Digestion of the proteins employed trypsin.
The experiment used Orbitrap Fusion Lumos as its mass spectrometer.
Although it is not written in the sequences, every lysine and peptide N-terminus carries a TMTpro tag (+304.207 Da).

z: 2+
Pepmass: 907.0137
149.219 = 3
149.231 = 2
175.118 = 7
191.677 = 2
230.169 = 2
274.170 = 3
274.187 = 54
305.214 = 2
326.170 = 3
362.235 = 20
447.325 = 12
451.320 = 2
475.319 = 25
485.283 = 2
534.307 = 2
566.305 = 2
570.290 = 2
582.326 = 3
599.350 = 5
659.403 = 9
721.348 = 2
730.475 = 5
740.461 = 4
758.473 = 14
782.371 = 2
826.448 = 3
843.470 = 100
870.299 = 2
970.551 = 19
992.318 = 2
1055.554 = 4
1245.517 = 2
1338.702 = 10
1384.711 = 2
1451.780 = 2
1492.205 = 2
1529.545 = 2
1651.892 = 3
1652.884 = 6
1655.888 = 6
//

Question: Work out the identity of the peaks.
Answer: y1 = 175.118, y2 = 274.187, y5 = 599.350, y7 = 843.470, y9 = 1055.554, y12 = 1338.702, y13 = 1451.780, b1 = 362.235, b2 = 475.319, b4 = 659.403, b5 = 758.473, b7 = 970.551, y5-NH3 = 582.326, y7-NH3 = 826.448, b5-H2O = 740.461, a2 = 447.325, a5 = 730.475, internal-PLD = 326.170, internal-PFPLD = 570.290, whole tag = 305.214

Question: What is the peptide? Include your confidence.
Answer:
1. GLPSVPDPFPLDVR [99%]

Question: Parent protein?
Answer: Leucine-rich repeat-containing protein 38 (Lrrc38, A2VDH3), residues 50 to 63.